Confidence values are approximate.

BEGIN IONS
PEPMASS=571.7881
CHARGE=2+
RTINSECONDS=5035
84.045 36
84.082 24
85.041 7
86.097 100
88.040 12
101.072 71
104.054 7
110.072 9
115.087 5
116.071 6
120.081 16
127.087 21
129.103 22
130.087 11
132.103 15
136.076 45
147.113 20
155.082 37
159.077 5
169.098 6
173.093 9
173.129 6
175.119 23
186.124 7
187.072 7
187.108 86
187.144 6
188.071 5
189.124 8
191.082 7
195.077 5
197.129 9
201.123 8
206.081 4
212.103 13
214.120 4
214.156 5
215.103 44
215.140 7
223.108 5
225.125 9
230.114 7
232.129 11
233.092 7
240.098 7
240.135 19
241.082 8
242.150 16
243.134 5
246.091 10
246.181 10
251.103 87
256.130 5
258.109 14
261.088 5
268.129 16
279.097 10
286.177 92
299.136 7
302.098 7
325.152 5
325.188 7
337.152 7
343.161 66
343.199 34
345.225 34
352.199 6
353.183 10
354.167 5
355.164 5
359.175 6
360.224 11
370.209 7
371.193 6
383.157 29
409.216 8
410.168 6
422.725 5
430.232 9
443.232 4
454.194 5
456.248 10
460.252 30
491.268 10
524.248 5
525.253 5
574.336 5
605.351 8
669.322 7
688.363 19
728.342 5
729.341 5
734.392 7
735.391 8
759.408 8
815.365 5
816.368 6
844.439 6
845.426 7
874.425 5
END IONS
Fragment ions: 132.103 -> y1 +L; 189.124 -> y2 +G; 286.177 -> y3 +P; 343.199 -> y4 +G; 430.232 -> y5 +S; 215.103 -> b2 +DV; 343.161 -> b3 +Q; 456.248 -> b4 +L; 325.188 -> y4-18; 669.322 -> y7-18; 325.152 -> b3-18; 88.040 -> a1; 187.108 -> a2; 212.103 -> int GPG; 299.136 -> int SGPG; 353.183 -> int LQE-18; 370.209 -> int QLQ; 371.193 -> int LQE; 84.045 -> immonium E-18; 86.097 -> immonium L/I; 101.072 -> immonium Q
Sequence: DVQLQESGPGL
Probability: 99%
Modified residues: none | Formula: C48H79N13O19 | Bonds covered: 8 of 10 | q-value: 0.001 | Precursor neutral mass: 1141.562 Da

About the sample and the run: Proteins were cut into peptides with trypsin. Acquisition details: instrument Q Exactive HF, fragmentation HCD.